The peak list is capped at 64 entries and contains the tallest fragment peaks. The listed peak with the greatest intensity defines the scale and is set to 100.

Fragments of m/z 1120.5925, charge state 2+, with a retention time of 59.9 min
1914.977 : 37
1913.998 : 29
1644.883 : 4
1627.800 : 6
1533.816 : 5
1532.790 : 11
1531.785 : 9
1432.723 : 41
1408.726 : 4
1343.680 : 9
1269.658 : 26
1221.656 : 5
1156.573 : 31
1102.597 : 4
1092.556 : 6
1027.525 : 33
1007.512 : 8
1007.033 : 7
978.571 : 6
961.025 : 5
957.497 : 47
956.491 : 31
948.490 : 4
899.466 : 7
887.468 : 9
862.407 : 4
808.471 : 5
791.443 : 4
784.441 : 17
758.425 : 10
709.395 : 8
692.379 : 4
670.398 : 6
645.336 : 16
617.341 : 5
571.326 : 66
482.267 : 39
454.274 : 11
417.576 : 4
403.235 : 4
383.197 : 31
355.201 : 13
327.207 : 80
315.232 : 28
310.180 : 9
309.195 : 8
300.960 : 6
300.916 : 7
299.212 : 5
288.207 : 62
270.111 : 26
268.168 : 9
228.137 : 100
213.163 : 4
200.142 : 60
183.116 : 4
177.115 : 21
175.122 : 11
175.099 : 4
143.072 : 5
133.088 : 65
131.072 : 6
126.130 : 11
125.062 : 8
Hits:
#1 NLVPGDLVYLEAGDNVPADLR (99%)
Calculated monoisotopic mass: 2239.1485 Da
Bond coverage: 16 of 20
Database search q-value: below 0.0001
Measured neutral mass: 2239.170 Da
Peaks accounted for: 175.122: y1; 288.207: y2; 403.235: y3; 571.326: y5; 670.398: y6; 784.441: y7; 899.466: y8; 956.491: y9; 1027.525: y10; 1156.573: y11; 1269.658: y12; 1432.723: y13; 1531.785: y14; 1644.883: y15; 1913.998: y18; 957.497: y18(2+); 1007.033: y19(2+); 228.137: b2; 327.207: b3; 709.395: b7; 808.471: b8; 948.490: y18-18(2+); 309.195: b3-18; 310.180: b3-17; 791.443: b8-17; 200.142: a2; 299.212: a3; 213.163: internal LV; 268.168: internal VPA; 270.111: internal PGD; 383.197: internal PGDL; 482.267: internal PGDLV; 645.336: internal PGDLVY; 1532.790: y14 isotope

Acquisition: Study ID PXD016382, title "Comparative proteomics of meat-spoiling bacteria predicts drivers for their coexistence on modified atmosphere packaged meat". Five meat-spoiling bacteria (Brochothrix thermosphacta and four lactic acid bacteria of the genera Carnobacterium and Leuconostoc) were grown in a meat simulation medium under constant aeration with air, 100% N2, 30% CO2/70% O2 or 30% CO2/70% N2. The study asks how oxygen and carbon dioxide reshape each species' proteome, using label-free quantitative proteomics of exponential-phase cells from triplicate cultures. Conditions of this sample: material: bacterial cells; medium: meat simulation medium; time: exponential growth phase. Enzyme: trypsin. Acquisition: HCD on Q Exactive HF-X.